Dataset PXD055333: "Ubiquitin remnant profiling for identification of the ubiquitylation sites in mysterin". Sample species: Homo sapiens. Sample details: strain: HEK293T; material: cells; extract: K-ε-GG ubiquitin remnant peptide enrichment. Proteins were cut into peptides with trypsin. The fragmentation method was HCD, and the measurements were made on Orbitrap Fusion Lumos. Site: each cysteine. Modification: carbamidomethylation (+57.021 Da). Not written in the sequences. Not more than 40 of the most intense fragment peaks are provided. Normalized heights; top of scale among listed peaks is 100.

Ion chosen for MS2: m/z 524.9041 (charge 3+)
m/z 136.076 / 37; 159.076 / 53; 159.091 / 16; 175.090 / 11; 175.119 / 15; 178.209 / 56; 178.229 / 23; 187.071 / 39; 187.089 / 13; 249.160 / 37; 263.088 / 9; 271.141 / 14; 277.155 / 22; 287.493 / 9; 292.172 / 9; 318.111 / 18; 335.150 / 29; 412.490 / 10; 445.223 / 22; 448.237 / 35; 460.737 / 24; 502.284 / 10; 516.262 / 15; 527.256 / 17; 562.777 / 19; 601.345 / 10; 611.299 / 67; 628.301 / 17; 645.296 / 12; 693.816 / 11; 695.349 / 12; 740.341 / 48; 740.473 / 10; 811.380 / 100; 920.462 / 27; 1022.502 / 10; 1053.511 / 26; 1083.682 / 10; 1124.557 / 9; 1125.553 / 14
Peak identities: 175.119 y1; 335.150 y2; 448.237 y3; 611.299 y4; 740.341 y5; 811.380 y6; 1053.511 y7; 527.256 y7(2+); 1124.557 y8; 562.777 y8(2+); 628.301 y9(2+); 693.816 y10(2+); 187.071 b2; 318.111 b3; 159.076 a2; 249.160 internal-YL-CO; 263.088 internal-MM; 277.155 internal-YL; 445.223 internal-MAK(+114.04); 516.262 internal-MAK(+114.04)A; 136.076 imm Y
Shortlist:
1. DAMMAK(+114.04)AEYLCR | almost certain
Modified residues: a diglycine remnant of ubiquitin on K6
Molecular formula: C64H105N19O21S3
Calculated monoisotopic mass: 1571.6895 Da
Explained intensity: 68%
Backbone bonds with an ion: 10 of 11
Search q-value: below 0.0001
Protein: 26S proteasome non-ATPase regulatory subunit 6 (PSMD6, Q15008)
Residues: 102-113
Taxon: Homo sapiens
Measured neutral mass: 1571.690 Da